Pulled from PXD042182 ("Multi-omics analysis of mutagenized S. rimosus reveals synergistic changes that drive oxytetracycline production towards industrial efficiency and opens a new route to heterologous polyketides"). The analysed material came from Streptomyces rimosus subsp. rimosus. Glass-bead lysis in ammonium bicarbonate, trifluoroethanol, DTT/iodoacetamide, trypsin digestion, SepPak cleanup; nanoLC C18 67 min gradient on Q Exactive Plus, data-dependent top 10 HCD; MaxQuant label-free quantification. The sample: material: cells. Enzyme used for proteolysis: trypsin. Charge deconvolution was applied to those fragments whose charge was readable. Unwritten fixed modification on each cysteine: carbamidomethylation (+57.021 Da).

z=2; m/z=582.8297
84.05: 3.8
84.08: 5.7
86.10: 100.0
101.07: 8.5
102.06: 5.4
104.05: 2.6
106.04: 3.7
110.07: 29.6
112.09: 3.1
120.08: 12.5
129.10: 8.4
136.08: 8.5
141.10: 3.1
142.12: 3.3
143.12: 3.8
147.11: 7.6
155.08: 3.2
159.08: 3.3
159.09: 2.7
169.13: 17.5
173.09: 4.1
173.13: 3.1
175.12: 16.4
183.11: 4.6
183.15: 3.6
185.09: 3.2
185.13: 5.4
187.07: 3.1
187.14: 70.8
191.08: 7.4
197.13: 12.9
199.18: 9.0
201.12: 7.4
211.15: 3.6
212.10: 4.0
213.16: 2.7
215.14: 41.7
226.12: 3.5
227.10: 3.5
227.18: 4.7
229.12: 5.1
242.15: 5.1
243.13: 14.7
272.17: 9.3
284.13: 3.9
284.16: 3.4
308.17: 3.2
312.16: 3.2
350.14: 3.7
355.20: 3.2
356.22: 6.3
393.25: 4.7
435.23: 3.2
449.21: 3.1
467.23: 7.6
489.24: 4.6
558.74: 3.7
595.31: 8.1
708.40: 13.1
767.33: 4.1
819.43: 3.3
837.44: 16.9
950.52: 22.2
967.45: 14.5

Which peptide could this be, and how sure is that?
{"TLIELSDFVK": 0.99}

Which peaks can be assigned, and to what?
84.05	imm E-18
84.08	imm K-17
86.10	imm L/I
102.06	imm E
120.08	imm F
129.10	y1-18
147.11	y1
173.13	internal LS-28
183.11	internal LS-18
187.14	a2
197.13	b2-18
199.18	internal LI-28
201.12	internal LS
215.14	b2
227.18	internal LI
243.13	internal IE
350.14	internal SDF
356.22	internal LIE
393.25	y3
595.31	y5
708.40	y6
819.43	y7-18
837.44	y7
950.52	y8

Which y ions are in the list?
y1, y3, y5, y6, y7 and y8.

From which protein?
Large ribosomal subunit protein bL12 (rplL, A0ABY3Z4W8), residues 17 to 26.

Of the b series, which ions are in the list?
b2.

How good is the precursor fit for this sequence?
Taking 582.8292 as the calculated m/z, the error equals +0.9 ppm.